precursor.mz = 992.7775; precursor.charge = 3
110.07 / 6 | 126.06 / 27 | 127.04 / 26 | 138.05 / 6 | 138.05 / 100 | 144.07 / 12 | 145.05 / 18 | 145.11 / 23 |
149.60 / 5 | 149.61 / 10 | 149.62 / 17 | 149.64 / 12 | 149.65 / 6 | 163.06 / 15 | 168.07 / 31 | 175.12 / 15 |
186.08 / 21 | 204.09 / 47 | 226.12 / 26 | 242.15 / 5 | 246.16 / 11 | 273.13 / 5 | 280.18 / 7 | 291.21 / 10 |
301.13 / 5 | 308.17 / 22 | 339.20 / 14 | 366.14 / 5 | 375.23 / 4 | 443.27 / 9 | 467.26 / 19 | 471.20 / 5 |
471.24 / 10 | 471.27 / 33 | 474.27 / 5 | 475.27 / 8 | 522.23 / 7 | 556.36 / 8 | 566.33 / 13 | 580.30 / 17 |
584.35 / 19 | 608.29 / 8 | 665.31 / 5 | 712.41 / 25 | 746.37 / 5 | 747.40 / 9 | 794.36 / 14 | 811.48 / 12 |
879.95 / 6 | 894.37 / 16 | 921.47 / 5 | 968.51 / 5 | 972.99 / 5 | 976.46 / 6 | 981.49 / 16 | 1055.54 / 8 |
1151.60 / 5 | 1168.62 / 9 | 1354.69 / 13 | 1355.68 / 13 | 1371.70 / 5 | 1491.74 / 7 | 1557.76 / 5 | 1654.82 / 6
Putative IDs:
* (+144.10)-YYHGELSYLN(+1216.42)VTR as its M+1 isotope	90%
Cleavages seen: 7 of 12
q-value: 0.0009
Observed mass: 2975.311 Da (M+1 peak)
Residues whose order the peaks leave open: L6-N10, V11-T12
Fragment annotation:
110.07 / 6 "Imm-H" | 126.06 / 27 "none" | 127.04 / 26 "none" | 138.05 / 6 "none" | 138.05 / 100 "HexNAc fragment oxonium" | 144.07 / 12 "HexNAc fragment oxonium" | 145.05 / 18 "none" | 145.11 / 23 "whole tag" |
149.60 / 5 "none" | 149.61 / 10 "none" | 149.62 / 17 "none" | 149.64 / 12 "none" | 149.65 / 6 "none" | 163.06 / 15 "none" | 168.07 / 31 "HexNAc-2H2O oxonium" | 175.12 / 15 "y1" |
186.08 / 21 "HexNAc-H2O oxonium" | 204.09 / 47 "HexNAc oxonium" | 226.12 / 26 "none" | 242.15 / 5 "none" | 246.16 / 11 "none" | 273.13 / 5 "internal YH-CO" | 280.18 / 7 "a1" | 291.21 / 10 "none" |
301.13 / 5 "internal YH" | 308.17 / 22 "b1" | 339.20 / 14 "none" | 366.14 / 5 "HexHexNAc oxonium" | 375.23 / 4 "y3" | 443.27 / 9 "none" | 467.26 / 19 "none" | 471.20 / 5 "none" |
471.24 / 10 "b2" | 471.27 / 33 "y4-H2O" | 474.27 / 5 "y8-H2O++" | 475.27 / 8 "none" | 522.23 / 7 "none" | 556.36 / 8 "none" | 566.33 / 13 "none" | 580.30 / 17 "a3" |
584.35 / 19 "y5-H2O" | 608.29 / 8 "b3" | 665.31 / 5 "b4" | 712.41 / 25 "none" | 746.37 / 5 "none" | 747.40 / 9 "none" | 794.36 / 14 "b5" | 811.48 / 12 "none" |
879.95 / 6 "Y0++" | 894.37 / 16 "none" | 921.47 / 5 "none" | 968.51 / 5 "none" | 972.99 / 5 "none" | 976.46 / 6 "b7-H2O" | 981.49 / 16 "Y1++" | 1055.54 / 8 "none" |
1151.60 / 5 "y10" | 1168.62 / 9 "none" | 1354.69 / 13 "none" | 1355.68 / 13 "none" | 1371.70 / 5 "none" | 1491.74 / 7 "none" | 1557.76 / 5 "none" | 1654.82 / 6 "none"

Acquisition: Sample source (organism): Mus musculus. Sample conditions: material: sperm; itraq mix: Cmtm4 knockout and wild type. The proteins underwent trypsin digestion. Instrument = Q Exactive.